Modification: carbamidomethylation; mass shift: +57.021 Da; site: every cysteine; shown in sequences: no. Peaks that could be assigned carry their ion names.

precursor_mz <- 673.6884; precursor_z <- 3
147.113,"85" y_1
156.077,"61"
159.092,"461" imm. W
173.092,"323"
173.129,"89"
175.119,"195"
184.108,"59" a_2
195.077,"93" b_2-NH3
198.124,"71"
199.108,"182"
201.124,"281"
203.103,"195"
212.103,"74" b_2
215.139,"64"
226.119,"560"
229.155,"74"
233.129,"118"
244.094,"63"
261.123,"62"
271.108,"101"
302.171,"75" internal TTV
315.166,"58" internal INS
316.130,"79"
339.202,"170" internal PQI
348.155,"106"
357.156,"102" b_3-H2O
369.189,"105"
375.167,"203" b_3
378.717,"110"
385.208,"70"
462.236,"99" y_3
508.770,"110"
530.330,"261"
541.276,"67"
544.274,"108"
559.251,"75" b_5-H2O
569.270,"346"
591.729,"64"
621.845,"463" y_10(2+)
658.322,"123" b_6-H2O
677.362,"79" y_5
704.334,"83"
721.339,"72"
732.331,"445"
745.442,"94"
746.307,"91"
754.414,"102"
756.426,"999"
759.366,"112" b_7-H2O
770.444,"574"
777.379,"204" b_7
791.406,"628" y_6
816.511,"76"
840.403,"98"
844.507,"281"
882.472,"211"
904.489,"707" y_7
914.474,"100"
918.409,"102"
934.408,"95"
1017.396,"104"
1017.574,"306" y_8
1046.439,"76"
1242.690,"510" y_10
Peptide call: NPYTTVTPQIINSKWEK
Estimated confidence: near certain
Could also be: none found
Modified residues: none | Calculated monoisotopic mass: 2018.0473 Da | Error: -1.9 ppm | Matched intensity: 39% | Bond coverage: 9 of 16 | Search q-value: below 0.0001 | Protein match: Alpha-actinin-4 (Actn4, P57780) | Residues: 610-626 | Protein's organism: Mus musculus | Stretches of unproven order: N1-P2, T4-T7, P8-Q9, S13-K14, W15-E16

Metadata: The experiment did not involve protease digestion of the sample. MS used: Q Exactive.